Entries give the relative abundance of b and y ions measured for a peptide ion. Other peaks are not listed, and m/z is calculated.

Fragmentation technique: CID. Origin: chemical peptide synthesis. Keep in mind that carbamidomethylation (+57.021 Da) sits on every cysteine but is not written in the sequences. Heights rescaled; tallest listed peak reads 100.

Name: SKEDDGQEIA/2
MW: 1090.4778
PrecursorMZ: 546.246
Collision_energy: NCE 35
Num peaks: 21
203.139 10 y2
216.134 7 b2
288.119 1 b5 2+
332.182 4 y3
345.177 2 b3
380.659 1 b7 2+
445.180 22 b8 2+
460.204 8 b4
460.240 8 y4
501.722 100 b9 2+
502.730 2 y9 2+
517.262 7 y5
575.231 10 b5
632.252 4 b6
632.289 4 y6
747.316 1 y7
760.311 12 b7
876.358 5 y8
889.353 57 b8
1002.437 3 b9
1004.453 1 y9

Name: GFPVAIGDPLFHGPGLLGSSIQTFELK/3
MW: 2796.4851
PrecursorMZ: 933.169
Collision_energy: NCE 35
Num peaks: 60
260.197 1 y2
302.150 1 b3
319.181 1 y5 2+
383.211 2 y6 2+
389.239 5 y3
401.218 6 b4
472.255 9 b5
483.269 2 y8 2+
526.785 4 y9 2+
536.308 6 y4
555.295 2 y10 2+
585.340 12 b6
637.356 3 y5
642.361 10 b7
668.380 2 y12 2+
696.890 4 y13 2+
703.367 8 b14 2+
731.878 6 b15 2+
745.417 6 y14 2+
757.388 13 b8
765.414 10 y6
788.420 19 b16 2+
842.457 17 y16 2+
844.962 29 b17 2+
854.441 6 b9
873.472 15 b18 2+
878.498 12 y7
915.991 27 y17 2+
960.504 9 b20 2+
965.530 8 y8
967.525 6 b10
972.533 7 y18 2+
1017.046 12 b21 2+
1021.060 60 y19 2+
1052.562 20 y9
1078.573 55 y20 2+
1081.076 10 b22 2+
1107.084 100 y21 2+
1109.584 29 y10
1114.593 17 b11
1131.599 8 b23 2+
1163.626 47 y22 2+
1199.144 60 y23 2+
1205.134 14 b24 2+
1222.668 8 y11
1248.678 21 y24 2+
1251.652 31 b12
1269.655 16 b25 2+
1297.205 10 y25 2+
1308.674 2 b13
1326.197 13 b26 2+
1335.752 7 y12
1370.739 1 y26 2+
1392.773 3 y13
1405.726 2 b14
1462.748 2 b15
1489.826 4 y14
1546.848 1 y15
1575.832 3 b16
1688.916 1 b17

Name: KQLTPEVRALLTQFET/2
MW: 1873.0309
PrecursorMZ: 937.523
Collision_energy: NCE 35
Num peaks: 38
370.245 3 b3
396.177 2 y3
471.293 12 b4
476.782 1 b8 2+
512.301 1 b9 2+
524.235 4 y4
568.345 1 b5
589.332 1 y10 2+
625.283 7 y5
625.385 7 b11 2+
675.909 3 b12 2+
697.388 8 b6
702.380 2 y12 2+
738.367 3 y6
739.938 25 b13 2+
752.904 2 y13 2+
796.456 8 b7
809.446 1 y14 2+
813.472 37 b14 2+
851.451 4 y7
873.475 8 y15 2+
877.994 100 b15 2+
922.488 2 y8
952.557 3 b8
1023.595 4 b9
1078.589 8 y9
1136.679 15 b10
1177.658 14 y10
1249.763 26 b11
1306.700 3 y11
1350.810 9 b12
1403.753 59 y12
1478.869 3 b13
1504.801 15 y13
1617.885 13 y14
1625.937 1 b14
1745.943 2 y15
1754.980 1 b15

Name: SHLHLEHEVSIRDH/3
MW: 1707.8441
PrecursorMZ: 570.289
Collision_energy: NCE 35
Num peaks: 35
214.106 1 y3 2+
225.098 18 b2
238.124 1 b4 2+
271.104 2 y2
314.164 2 y5 2+
338.182 11 b3
359.188 1 b6 2+
363.698 2 y6 2+
427.717 15 b7 2+
428.220 12 y7 2+
475.241 6 b4
492.238 49 b8 2+
496.749 14 y8 2+
540.289 11 y4
541.773 36 b9 2+
561.270 100 y9 2+
585.289 5 b10 2+
588.325 5 b5
617.812 7 y10 2+
627.321 22 y5
686.342 37 y11 2+
717.368 9 b6
726.389 20 y6
742.884 65 y12 2+
777.395 17 b13 2+
811.413 2 y13 2+
854.427 5 b7
855.432 11 y7
983.469 2 b8
992.491 3 y8
1082.538 1 b9
1121.533 1 y9
1169.570 1 b10
1234.617 1 y10
1282.654 1 b11

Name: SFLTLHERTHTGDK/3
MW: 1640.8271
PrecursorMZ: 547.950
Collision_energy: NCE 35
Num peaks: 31
210.608 1 y4 2+
235.108 10 b2
262.140 1 y2
279.138 1 y5 2+
319.161 1 y3
348.192 2 b3
350.195 1 b6 2+
407.712 2 y7 2+
420.209 2 y4
449.239 2 b4
472.233 3 y8 2+
492.767 1 b8 2+
540.763 13 y9 2+
543.291 1 b9 2+
557.268 1 y5
562.324 1 b5
597.305 7 y10 2+
611.820 1 b10 2+
647.829 28 y11 2+
658.315 1 y6
662.344 1 b11 2+
690.855 3 b12 2+
699.382 3 b6
704.371 100 y12 2+
748.368 14 b13 2+
814.417 1 y7
828.425 1 b7
943.459 1 y8
984.526 1 b8
1080.518 1 y9
1085.574 1 b9

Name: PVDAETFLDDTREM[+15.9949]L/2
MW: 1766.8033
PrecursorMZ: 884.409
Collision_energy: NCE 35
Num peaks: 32
279.137 3 y2
312.155 23 b3
383.193 13 b4
408.180 4 y3
448.195 1 y7 2+
512.235 33 b5
564.281 24 y4
578.271 1 y9 2+
613.283 21 b6
665.329 81 y5
680.823 4 b12 2+
693.316 1 y11 2+
728.835 1 y12 2+
745.344 13 b13 2+
760.351 24 b7
780.356 52 y6
818.862 83 b14 2+
873.435 7 b8
895.383 81 y7
988.462 31 b9
1008.467 100 y8
1103.489 37 b10
1155.535 76 y9
1204.537 10 b11
1256.583 76 y10
1360.638 27 b12
1385.625 23 y11
1456.662 15 y12
1489.681 16 b13
1571.689 26 y13
1636.716 1 b14
1670.758 1 y14

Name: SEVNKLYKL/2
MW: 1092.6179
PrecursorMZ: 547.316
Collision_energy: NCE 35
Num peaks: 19
217.082 50 b2
260.197 24 y2
316.150 13 b3
332.723 1 y5 2+
389.745 1 y6 2+
417.721 1 b7 2+
423.260 21 y3
430.193 9 b4
439.279 50 y7 2+
481.769 17 b8 2+
503.800 8 y8 2+
536.344 15 y4
558.288 10 b5
664.439 12 y5
671.372 25 b6
778.482 37 y6
834.436 100 b7
877.551 34 y7
962.531 7 b8

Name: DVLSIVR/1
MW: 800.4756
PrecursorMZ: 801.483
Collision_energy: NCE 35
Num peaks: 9
274.187 1 y2
328.187 1 b3
387.271 1 y3
415.219 1 b4
474.303 1 y4
528.303 1 b5
587.388 2 y5
627.371 1 b6
686.456 100 y6

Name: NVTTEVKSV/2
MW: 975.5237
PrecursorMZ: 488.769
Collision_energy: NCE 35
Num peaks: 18
205.118 11 y2
214.119 33 b2
281.166 1 y5 2+
315.166 7 b3
333.213 9 y3
382.213 1 y7 2+
386.714 1 b7 2+
416.214 2 b4
430.230 3 b8 2+
432.282 11 y4
545.257 4 b5
561.324 7 y5
644.325 12 b6
662.372 20 y6
763.420 100 y7
772.420 12 b7
859.452 6 b8
862.488 1 y8